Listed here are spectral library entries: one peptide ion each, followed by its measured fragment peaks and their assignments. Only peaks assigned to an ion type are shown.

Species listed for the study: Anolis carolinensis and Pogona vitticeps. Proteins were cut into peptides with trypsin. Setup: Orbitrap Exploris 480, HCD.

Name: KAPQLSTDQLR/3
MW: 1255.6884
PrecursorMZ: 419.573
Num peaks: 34
158.093 6 y(1)-NH3+
161.093 7 internal-ST-CO
171.076 5 internal-ST-H2O
175.120 37 y(1)+
183.113 6 b(2)-NH3+
189.088 7 internal-ST
198.124 7 internal-PQ-CO
200.141 9 b(2)+
201.124 5 internal-LS
213.130 15 b(4)++
226.120 77 internal-PQ
242.151 3 internal-QL
271.178 7 y(2)-NH3+
288.205 17 y(2)+
297.155 8 internal-APQ
297.193 5 b(3)+
304.182 4 b(6)-H2O++
304.677 7 b(6)-NH3++
313.188 4 b(6)++
339.205 28 internal-PQL
351.182 4 y(6)-H2O++
399.236 13 y(3)-NH3+
408.226 48 b(4)-NH3+
410.241 5 internal-APQL
416.263 71 y(3)+
425.253 88 b(4)+
510.346 8 a(5)+
521.309 9 b(5)-NH3+
531.291 67 y(4)+
538.341 19 b(5)+
632.339 100 y(5)+
701.365 8 y(6)-H2O+
719.372 83 y(6)+
832.454 11 y(7)+
Reliability: confident

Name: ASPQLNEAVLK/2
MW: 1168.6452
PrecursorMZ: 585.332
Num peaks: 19
129.103 85 y(1)-H2O+
130.087 14 y(1)-NH3+
131.082 10 a(2)+
147.113 30 y(1)+
159.078 6 b(2)+
242.188 6 y(2)-H2O+
260.198 12 y(2)+
339.206 6 internal-PQL
414.199 6 internal-NEAV
430.305 4 y(4)+
448.762 8 y(8)-H2O++
497.784 19 y(9)-NH3++
506.297 100 y(9)++
582.287 6 internal-PQLNE
653.327 8 internal-PQLNEA
786.474 49 y(7)+
811.398 4 b(8)+
897.505 12 y(8)-NH3+
914.539 24 y(8)+
Reliability: confident

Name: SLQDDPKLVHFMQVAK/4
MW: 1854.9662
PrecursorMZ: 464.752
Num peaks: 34
110.072 14 immonium H
120.082 12 immonium F
129.103 39 y(1)-H2O+
130.087 12 y(1)-NH3+
147.113 17 y(1)+
173.129 100 a(2)+
200.141 2 y(2)-H2O+
201.124 12 b(2)+
218.150 10 y(2)+
226.156 6 internal-PK
242.151 4 internal-LQ
244.094 3 internal-QD
317.220 3 y(3)+
329.182 3 b(3)+
359.121 12 internal-QDD
430.731 11 y(7)++
433.255 43 y(11)+++
438.312 2 internal-PKLV
445.279 5 y(4)+
480.263 4 y(8)++
509.933 3 y(13)+++
536.807 9 y(9)++
546.954 27 b(14)+++
559.237 4 b(5)+
575.370 5 internal-PKLVH
576.315 15 y(5)+
592.333 3 y(10)-NH3++
600.853 14 y(10)++
649.380 19 y(11)++
697.347 3 b(12)-H2O++
723.387 22 y(6)+
764.403 4 y(13)++
860.449 11 y(7)+
959.515 5 y(8)+
Reliability: confident

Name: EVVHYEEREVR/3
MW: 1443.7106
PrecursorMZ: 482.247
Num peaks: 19
110.072 62 immonium H
158.095 7 y(1)-NH3+
175.120 24 y(1)+
201.124 48 a(2)+
229.119 19 b(2)+
237.135 13 internal-VH
274.188 28 y(2)+
280.172 10 y(4)++
301.129 6 internal-HY
344.691 34 y(5)++
373.185 94 y(8)+++
406.209 22 y(9)+++
465.251 8 b(4)+
476.242 65 parent-H2O+++
490.745 76 y(7)++
550.758 12 y(8)-NH3++
559.277 100 y(8)++
608.809 98 y(9)++
800.387 9 y(6)-NH3+
Reliability: confident

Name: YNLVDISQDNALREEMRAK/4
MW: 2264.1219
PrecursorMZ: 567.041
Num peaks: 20
129.103 57 y(1)-H2O+
130.087 14 y(1)-NH3+
136.076 100 immonium Y
147.113 29 y(1)+
200.141 13 y(2)-H2O+
201.124 28 y(2)-NH3+
218.151 14 y(2)+
278.115 37 b(2)+
391.199 24 b(3)+
505.289 9 y(4)+
605.297 9 b(5)+
609.328 34 y(10)++
666.838 57 y(11)++
722.354 19 y(12)-NH3++
730.870 42 y(12)++
765.879 19 y(13)-NH3++
774.385 67 y(13)++
830.933 17 y(14)++
880.934 9 b(15)++
888.445 41 y(15)++
Reliability: confident

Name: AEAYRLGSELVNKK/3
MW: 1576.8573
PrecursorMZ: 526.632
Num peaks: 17
129.103 37 y(1)-H2O+
136.077 5 immonium Y
147.113 10 y(1)+
173.093 78 a(2)+
201.088 40 b(2)+
243.146 13 internal-NK
275.209 10 y(2)+
389.252 9 y(3)+
488.322 11 y(4)+
601.408 9 y(5)+
653.885 26 y(11)++
680.394 8 y(12)-H2O++
680.886 13 y(12)-NH3++
689.398 100 y(12)++
744.913 15 y(13)-H2O++
753.920 30 y(13)++
1090.572 6 b(10)+
Reliability: confident